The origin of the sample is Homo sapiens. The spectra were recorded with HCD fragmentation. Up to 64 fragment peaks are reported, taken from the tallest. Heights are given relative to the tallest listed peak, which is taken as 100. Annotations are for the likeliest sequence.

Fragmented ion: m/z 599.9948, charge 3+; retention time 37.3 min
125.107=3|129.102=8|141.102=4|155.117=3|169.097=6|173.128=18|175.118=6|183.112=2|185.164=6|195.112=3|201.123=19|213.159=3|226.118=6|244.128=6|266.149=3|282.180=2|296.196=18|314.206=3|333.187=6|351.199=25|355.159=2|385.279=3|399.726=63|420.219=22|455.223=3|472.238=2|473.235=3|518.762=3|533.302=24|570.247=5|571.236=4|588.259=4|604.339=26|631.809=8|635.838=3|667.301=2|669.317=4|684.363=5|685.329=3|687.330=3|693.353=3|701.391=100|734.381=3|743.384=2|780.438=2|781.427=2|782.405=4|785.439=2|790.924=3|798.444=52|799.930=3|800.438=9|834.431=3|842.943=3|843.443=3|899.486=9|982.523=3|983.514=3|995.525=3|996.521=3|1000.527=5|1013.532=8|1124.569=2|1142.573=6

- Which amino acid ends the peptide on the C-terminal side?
  Arginine [R].

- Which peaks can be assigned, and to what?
  - 701.391: y7
- 399.726: y8^2+
- 798.444: y8
- 604.339: y6
- 351.199: y7^2+
- 533.302: y5
- 420.219: y4
- 201.123: b2
- 296.196: b3-H2O
- 173.128: a2
- 899.486: b8
- 1013.532: y10
- 169.097: internal-PA
- 185.164: internal-LV-CO
- 333.187: y3
- 244.128: internal-DK
- 175.118: y1
- 1142.573: y11
- 1000.527: b9
- 684.363: y7-NH3
- 141.102: internal-PA-CO
- 843.443: y16^2+ isotope
- 982.523: b9-H2O
- 314.206: b3
- 834.431: y16-NH3^2+
- 996.521: y10-H2O isotope
- 693.353: y13^2+
- 266.149: internal-PPA
- 995.525: y10-H2O
- 195.112: internal-PP
- 842.943: y16^2+
- 473.235: internal-KENT
- 635.838: y12^2+
- 213.159: internal-LV
- 1124.569: y11-H2O
- 183.112: b2-H2O
- 282.180: internal-PAL
- 785.439: b7
- 780.438: y8-H2O
- 472.238: internal-VDKE

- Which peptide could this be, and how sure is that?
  {"LSLVDKENTPPALSGTR": "high, 99%"}

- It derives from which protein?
  Ribonucleoside-diphosphate reductase subunit M2 (RRM2, P31350), residues 25 to 41.

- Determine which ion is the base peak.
  m/z 701.391 is identified as y7, representing the last 7 residues (PALSGTR), charge 1+.